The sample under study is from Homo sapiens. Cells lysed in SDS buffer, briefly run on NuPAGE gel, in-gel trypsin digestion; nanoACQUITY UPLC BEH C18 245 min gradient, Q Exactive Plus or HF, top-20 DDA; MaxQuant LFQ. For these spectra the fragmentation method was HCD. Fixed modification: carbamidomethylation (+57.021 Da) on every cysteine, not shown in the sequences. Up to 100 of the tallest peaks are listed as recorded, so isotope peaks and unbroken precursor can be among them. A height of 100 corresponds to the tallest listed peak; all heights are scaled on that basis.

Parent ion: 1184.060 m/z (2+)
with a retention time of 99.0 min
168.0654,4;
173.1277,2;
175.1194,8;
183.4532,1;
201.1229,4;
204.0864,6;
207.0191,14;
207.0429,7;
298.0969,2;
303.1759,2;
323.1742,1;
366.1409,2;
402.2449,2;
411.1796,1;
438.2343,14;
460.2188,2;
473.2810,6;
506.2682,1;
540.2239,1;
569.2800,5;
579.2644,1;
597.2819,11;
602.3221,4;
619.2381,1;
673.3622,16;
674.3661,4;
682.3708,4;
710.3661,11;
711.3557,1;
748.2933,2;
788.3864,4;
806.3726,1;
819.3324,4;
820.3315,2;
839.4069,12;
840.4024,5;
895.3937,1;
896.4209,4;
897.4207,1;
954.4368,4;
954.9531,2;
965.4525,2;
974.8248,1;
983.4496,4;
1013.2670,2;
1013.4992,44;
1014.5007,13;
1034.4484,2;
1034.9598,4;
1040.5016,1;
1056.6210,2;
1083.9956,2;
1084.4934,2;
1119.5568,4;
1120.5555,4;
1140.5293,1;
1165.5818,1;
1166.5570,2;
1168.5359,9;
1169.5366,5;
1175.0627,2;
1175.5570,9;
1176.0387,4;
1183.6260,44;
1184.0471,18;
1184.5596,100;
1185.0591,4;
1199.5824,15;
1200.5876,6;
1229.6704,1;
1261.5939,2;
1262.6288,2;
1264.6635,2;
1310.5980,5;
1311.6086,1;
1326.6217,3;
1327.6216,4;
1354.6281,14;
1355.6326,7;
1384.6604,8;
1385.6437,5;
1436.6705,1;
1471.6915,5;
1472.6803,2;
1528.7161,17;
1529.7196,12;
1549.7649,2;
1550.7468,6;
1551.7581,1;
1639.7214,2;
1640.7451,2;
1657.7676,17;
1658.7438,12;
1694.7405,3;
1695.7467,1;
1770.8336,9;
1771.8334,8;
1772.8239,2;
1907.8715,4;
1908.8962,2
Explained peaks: y1 at 175.1194, y2 at 303.1759, y3 at 402.2449, y4 at 473.2810, y5 at 602.3221, y6 at 673.3622, y7 at 788.3864, y9 at 1013.4992, y10 at 1199.5824, y11 at 1327.6216, y12 at 1384.6604, y13 at 1471.6915, y14 at 1528.7161, y15 at 1657.7676, y16 at 1770.8336, y17 at 1907.8715, y17^2+ at 954.4368, y18^2+ at 1034.4484, y19^2+ at 1083.9956, b2 at 201.1229, b4 at 460.2188, b5 at 597.2819, b6 at 710.3661, b7 at 839.4069, b8 at 896.4209, b9 at 983.4496, b10 at 1040.5016, b11 at 1168.5359, b12 at 1354.6281, b15 at 1694.7405, y11-NH3 at 1310.5980, y15-H2O at 1639.7214, y15-NH3 at 1640.7451, b5-H2O at 579.2644, b9-H2O at 965.4525, a2 at 173.1277, a6 at 682.3708, a12 at 1326.6217, p-H2O^2+ at 1175.0627, p-NH3^2+ at 1175.5570, internal-CH at 298.0969, internal-CHL at 411.1796, internal-CHLE at 540.2239, y6 isotope at 674.3661, b8 isotope at 897.4207, y9 isotope at 1014.5007, y19^2+ isotope at 1084.4934, b11 isotope at 1169.5366, y10 isotope at 1200.5876, y11-NH3 isotope at 1311.6086, b12 isotope at 1355.6326, y14 isotope at 1529.7196, b15 isotope at 1695.7467, y16 isotope at 1771.8334, y16 2nd isotope at 1772.8239
Likeliest peptide: TVVCHLEGSGQWPQDAEAVQR
Match confidence: high
PTMs: only the fixed ones
Intensity explained: 54%
Protein's organism: Homo sapiens
Measured neutral mass: 2366.105 Da
Residues whose order the peaks leave open: T1-V2, P13-Q14